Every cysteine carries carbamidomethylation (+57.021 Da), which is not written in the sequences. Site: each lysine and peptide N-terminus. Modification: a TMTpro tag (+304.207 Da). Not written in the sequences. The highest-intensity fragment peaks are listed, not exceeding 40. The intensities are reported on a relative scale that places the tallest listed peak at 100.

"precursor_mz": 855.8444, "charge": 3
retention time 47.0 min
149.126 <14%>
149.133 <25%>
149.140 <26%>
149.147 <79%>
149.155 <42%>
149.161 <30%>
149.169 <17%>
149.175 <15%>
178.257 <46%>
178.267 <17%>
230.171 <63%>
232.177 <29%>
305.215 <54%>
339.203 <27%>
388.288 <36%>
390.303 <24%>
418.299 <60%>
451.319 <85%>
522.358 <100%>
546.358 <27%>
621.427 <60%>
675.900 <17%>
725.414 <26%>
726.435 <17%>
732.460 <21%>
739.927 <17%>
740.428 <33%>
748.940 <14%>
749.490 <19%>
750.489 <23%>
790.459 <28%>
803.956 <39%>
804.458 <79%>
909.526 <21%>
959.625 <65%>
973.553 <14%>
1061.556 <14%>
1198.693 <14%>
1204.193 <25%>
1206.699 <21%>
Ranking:
1. LQGGKEEQQPLQVAK 99%
Monoisotopic mass: 2564.5108 Da | Bond coverage: 9 of 14 | From protein: Synaptopodin-2 (Synpo2, Q91YE8) | Residues: 21-35
Ion assignments: 451.319 = y1 | 522.358 = y2 | 621.427 = y3 | 749.490 = y4 | 959.625 = y6 | 418.299 = b1 | 546.358 = b2 | 675.900 = b7(2+) | 739.927 = b8(2+) | 803.956 = b9(2+) | 732.460 = y4-NH3 | 390.303 = a1 | 339.203 = QPL internal | 305.215 = cleaved tag

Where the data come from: Sample species: Mus musculus. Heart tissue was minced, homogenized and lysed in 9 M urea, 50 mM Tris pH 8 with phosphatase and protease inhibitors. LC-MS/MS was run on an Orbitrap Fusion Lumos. Protease for the digest: trypsin. Instrument: Orbitrap Fusion Lumos; fragmentation: HCD.